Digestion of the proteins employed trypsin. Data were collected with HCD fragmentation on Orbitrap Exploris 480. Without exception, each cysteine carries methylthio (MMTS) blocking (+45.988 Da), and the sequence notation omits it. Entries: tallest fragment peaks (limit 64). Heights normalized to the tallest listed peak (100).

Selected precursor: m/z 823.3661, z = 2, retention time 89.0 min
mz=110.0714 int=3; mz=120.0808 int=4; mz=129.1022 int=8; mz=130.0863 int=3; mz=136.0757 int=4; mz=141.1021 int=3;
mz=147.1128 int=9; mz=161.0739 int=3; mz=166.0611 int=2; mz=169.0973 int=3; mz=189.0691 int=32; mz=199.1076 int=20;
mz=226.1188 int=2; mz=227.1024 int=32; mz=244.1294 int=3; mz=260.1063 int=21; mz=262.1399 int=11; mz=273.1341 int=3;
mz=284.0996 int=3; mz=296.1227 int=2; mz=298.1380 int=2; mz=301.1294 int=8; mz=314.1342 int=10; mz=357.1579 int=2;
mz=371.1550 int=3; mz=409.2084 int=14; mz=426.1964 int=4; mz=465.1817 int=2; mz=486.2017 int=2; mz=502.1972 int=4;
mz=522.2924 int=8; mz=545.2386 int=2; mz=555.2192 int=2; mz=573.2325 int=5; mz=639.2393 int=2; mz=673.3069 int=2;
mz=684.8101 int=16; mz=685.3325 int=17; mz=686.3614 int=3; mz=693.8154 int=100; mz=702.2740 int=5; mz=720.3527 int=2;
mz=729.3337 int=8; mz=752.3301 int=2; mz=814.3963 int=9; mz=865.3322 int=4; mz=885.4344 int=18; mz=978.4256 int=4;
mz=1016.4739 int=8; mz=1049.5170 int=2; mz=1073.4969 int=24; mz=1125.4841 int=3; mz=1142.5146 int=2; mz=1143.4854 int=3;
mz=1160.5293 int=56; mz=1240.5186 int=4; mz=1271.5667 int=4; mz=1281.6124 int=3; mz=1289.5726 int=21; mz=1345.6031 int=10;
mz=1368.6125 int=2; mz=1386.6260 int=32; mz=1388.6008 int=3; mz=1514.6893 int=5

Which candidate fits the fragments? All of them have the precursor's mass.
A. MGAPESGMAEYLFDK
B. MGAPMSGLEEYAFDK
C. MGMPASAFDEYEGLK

A fits best.

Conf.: 99%
Fragment annotation: 147.11 (y1), 262.14 (y2), 409.21 (y3), 522.29 (y4), 814.40 (y6), 885.43 (y7), 1016.47 (y8), 1073.50 (y9), 1160.53 (y10), 1289.57 (y11), 1386.63 (y12), 693.82 (y12 2+), 729.33 (y13 2+), 1514.69 (y14), 189.07 (b2), 260.11 (b3), 357.16 (b4), 486.20 (b5), 573.23 (b6), 129.10 (y1-H2O), 130.09 (y1-NH3), 244.13 (y2-H2O), 1142.51 (y10-H2O), 1271.57 (y11-H2O), 1368.61 (y12-H2O), 684.81 (y12-H2O 2+), 555.22 (b6-H2O), 161.07 (a2), 545.24 (a6), 141.10 (int AP-CO), 169.10 (int AP), 199.11 (int PE-CO), 226.12 (int GAP), 227.10 (int PE), 296.12 (int PES-H2O), 298.14 (int APE), 314.13 (int PES), 371.16 (int PESG), 502.20 (int PESGM), 120.08 (F immonium), 136.08 (Y immonium)